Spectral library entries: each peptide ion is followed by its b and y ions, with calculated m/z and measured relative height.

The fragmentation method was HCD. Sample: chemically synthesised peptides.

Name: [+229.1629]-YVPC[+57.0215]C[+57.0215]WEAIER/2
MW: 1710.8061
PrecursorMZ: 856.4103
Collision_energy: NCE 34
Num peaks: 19
175.119 28 y1
304.162 4 y2
393.234 100 b1
417.246 3 y3
488.283 21 y4
492.302 66 b2
610.763 6 y9^2+
617.325 3 y5
660.297 3 y10^2+
749.385 7 b4
803.405 5 y6
909.416 12 b5
963.435 4 y7
1095.495 4 b6
1123.466 4 y8
1220.519 60 y9
1224.538 7 b7
1295.575 4 b8
1319.587 10 y10

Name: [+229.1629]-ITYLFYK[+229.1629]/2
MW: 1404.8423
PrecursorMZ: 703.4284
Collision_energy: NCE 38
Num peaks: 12
343.254 100 b1
376.276 79 y1
444.302 66 b2
539.339 73 y2
607.365 67 b3
686.407 78 y3
720.449 70 b4
799.492 39 y4
867.518 35 b5
962.555 22 y5
1030.581 10 b6
1063.603 42 y6

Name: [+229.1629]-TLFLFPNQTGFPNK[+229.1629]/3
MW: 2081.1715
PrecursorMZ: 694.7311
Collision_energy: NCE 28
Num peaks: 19
294.189 36 y3^2+
367.724 9 y4^2+
376.276 10 y1
444.302 3 b2
490.319 7 y2
587.371 100 y3
591.370 9 b3
616.335 15 y9^2+
689.869 3 y10^2+
704.454 30 b4
734.440 8 y4
791.461 22 y5
851.523 85 b5
892.509 11 y6
1020.568 2 y7
1062.619 6 b7
1190.677 3 b8
1348.746 2 b10
1495.815 3 b11

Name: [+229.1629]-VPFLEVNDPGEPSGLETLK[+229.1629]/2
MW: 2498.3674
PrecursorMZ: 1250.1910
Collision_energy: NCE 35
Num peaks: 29
329.239 66 b1
376.276 24 y1
426.291 3 b2
489.360 9 y2
573.360 12 b3
590.407 18 y3
678.882 3 y11^2+
686.444 13 b4
719.450 10 y4
815.486 18 b5
832.534 4 y5
889.556 9 y6
914.555 12 b6
976.588 3 y7
1028.598 8 b7
1073.640 68 y8
1086.075 4 y18^2+
1143.625 54 b8
1202.683 6 y9
1240.677 1 b9
1259.704 6 y10
1297.699 2 b10
1356.757 100 y11
1426.742 11 b11
1471.784 8 y12
1585.827 10 y13
1684.896 5 y14
1813.938 3 y15
1927.022 1 y16

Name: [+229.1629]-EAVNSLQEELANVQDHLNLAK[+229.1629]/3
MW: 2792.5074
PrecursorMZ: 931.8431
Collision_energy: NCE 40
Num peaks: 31
359.213 38 b1
376.276 74 y1
430.250 49 b2
447.313 72 y2
462.795 7 y6^2+
520.309 3 y7^2+
529.318 56 b3
560.397 38 y3
633.872 2 y9^2+
643.361 59 b4
674.440 90 y4
730.393 100 b5
782.954 2 y12^2+
787.524 54 y5
843.477 89 b6
924.583 32 y6
971.536 50 b7
1004.003 2 b16^2+
1039.610 20 y7
1060.545 3 b17^2+
1100.578 33 b8
1117.566 4 b18^2+
1167.668 12 y8
1229.621 49 b9
1266.737 5 y9
1342.705 17 b10
1380.780 5 y10
1413.742 9 b11
1451.817 5 y11
1527.785 7 b12
1626.854 2 b13

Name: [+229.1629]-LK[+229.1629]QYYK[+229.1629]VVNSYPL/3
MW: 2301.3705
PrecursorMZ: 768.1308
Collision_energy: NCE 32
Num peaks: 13
229.155 100 y2
343.254 2 b1
350.760 2 b2^2+
392.218 5 y3
414.789 3 b3^2+
496.321 5 b4^2+
577.852 2 b5^2+
756.481 13 b6^2+
806.016 14 b7^2+
855.550 12 b8^2+
912.571 20 b9^2+
956.087 41 b10^2+
1037.619 39 b11^2+

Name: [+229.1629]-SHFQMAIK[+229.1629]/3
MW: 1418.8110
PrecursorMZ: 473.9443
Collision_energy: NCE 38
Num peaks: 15
227.634 13 b2^2+
301.168 12 b3^2+
317.202 20 b1
365.198 72 b4^2+
376.276 73 y1
430.718 6 b5^2+
454.261 100 b2
489.360 50 y2
560.397 45 y3
601.330 41 b3
691.437 28 y4
729.388 8 b4
819.496 2 y5
860.429 2 b5
931.466 1 b6

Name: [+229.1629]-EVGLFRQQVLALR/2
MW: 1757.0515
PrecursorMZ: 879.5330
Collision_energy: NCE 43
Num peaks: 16
175.119 100 y1
288.203 9 y2
359.213 86 b1
458.281 36 b2
466.282 7 b6^2+
472.324 8 y4
515.303 69 b3
571.393 6 y5
594.340 13 b8^2+
628.387 76 b4
643.875 4 b9^2+
775.455 29 b5
792.477 17 b12^2+
827.510 14 y7
931.556 11 b6
1059.615 10 b7

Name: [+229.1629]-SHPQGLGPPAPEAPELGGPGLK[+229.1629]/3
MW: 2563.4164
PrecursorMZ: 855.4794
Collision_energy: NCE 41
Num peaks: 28
227.634 2 b2^2+
317.202 24 b1
322.221 6 y4^2+
340.190 22 b4^2+
368.701 45 b5^2+
376.276 82 y1
425.243 11 b6^2+
453.753 55 b7^2+
454.261 100 b2
489.360 15 y2
502.280 21 b8^2+
546.381 15 y3
548.832 3 y9^2+
550.806 3 b9^2+
551.314 5 b3
586.325 10 b10^2+
643.434 42 y4
679.372 14 b4
700.456 25 y5
736.394 21 b5
757.477 44 y6
870.561 17 y7
906.500 34 b7
999.604 6 y8
1096.656 21 y9
1167.693 4 y10
1171.642 8 b10
1393.789 3 y12

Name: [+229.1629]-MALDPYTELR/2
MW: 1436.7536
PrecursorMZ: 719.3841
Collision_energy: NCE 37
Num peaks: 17
175.119 19 y1
288.203 23 y2
361.211 15 b1
417.246 1 y3
432.248 15 b2
518.293 1 y4
545.332 11 b3
660.359 76 b4
757.412 3 b5
778.409 100 y6
893.436 2 y7
920.475 5 b6
1006.520 2 y8
1021.523 2 b7
1077.557 4 y9
1150.565 4 b8
1263.649 2 b9

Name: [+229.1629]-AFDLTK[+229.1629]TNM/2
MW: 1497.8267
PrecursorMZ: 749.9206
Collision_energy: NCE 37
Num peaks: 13
301.207 34 b1
448.276 15 b2
563.303 100 b3
567.850 19 b6^2+
618.374 12 b7^2+
675.395 30 b8^2+
676.387 39 b4
722.407 21 y4
777.434 23 b5
823.455 22 y5
936.539 45 y6
1051.566 16 y7
1198.634 22 y8